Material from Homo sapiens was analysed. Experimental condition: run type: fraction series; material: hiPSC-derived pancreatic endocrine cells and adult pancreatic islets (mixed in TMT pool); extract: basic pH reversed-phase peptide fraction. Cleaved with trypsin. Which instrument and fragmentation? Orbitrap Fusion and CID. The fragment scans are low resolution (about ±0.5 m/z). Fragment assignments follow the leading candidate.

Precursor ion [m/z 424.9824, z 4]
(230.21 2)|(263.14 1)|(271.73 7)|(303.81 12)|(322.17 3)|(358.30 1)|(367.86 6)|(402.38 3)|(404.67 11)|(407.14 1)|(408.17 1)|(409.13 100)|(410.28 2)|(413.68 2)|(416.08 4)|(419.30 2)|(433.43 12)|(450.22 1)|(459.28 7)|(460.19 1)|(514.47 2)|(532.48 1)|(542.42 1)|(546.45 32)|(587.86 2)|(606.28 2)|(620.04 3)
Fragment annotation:
y2 +FR	322.17
y3 +H	459.28
y4^2 +M[Oxidation]	303.81
b2^2 +[TMT6plex]-FK[TMT6plex]	367.86
b3^2 +M	433.43
b5^2 +PE	546.45
b6^2 +M[Oxidation]	620.04
y3 isotope	460.19
Sequences that fit:
- [TMT6plex]-FK[TMT6plex]MPEM[Oxidation]HFR (prob. 0.98)
Calculated mass: 1695.8995 Da
Mass error: +0.6 ppm
Matched intensity: 34%
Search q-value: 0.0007
Order not shown by the fragments: F1-K2, P4-E5, F8-R9